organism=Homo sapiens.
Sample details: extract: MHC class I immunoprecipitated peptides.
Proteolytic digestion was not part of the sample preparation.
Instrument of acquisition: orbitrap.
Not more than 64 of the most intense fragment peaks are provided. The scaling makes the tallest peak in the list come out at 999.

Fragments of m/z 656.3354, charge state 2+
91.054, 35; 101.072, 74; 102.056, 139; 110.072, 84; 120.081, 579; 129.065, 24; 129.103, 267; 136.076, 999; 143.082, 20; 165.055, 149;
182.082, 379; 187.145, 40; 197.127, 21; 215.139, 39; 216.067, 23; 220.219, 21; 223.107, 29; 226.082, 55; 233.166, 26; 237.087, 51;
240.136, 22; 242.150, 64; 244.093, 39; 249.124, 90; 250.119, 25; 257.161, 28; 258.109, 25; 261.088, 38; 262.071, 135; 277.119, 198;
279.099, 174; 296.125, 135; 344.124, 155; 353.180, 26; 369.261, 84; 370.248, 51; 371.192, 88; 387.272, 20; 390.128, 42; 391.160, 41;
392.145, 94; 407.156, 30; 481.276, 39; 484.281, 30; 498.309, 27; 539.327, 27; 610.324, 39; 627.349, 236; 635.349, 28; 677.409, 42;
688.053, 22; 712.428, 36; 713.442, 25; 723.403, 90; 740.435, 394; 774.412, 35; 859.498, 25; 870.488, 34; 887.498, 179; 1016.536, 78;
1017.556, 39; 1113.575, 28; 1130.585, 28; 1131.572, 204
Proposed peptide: KQLQEIFENY (confidence 99%)
Elemental formula: C60H90N14O19
Monoisotopic mass: 1310.6507 Da
Mass error: +4.3 ppm
Share of listed intensity explained: 70%
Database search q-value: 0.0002
Source protein: Nucleoprotein TPR (TPR, P12270)
Precursor neutral mass: 1310.656 Da
Stretches of unproven order: K1-Q2
Matched peaks: Imm-Q at 101.07, Imm-E at 102.06, Imm-F at 120.08, Imm-Y at 136.08, y1 at 182.08, int EN-H2O at 226.08, b2-NH3 at 240.14, int QL at 242.15, int EN at 244.09, int FE-CO at 249.12, b2 at 257.16, int QE at 258.11, int FE at 277.12, y2-NH3 at 279.10, y2 at 296.13, int LQE-H2O at 353.18, b3 at 370.25, int LQE at 371.19, int FEN at 391.16, y3-H2O at 407.16, b4-NH3 at 481.28, int LQEI at 484.28, b4 at 498.31, b5-NH3 at 610.32, b5 at 627.35, b6-NH3 at 723.40, b6 at 740.44, b7-NH3 at 870.49, b7 at 887.50, b8 at 1016.54, b9-NH3 at 1113.58, b9 at 1130.59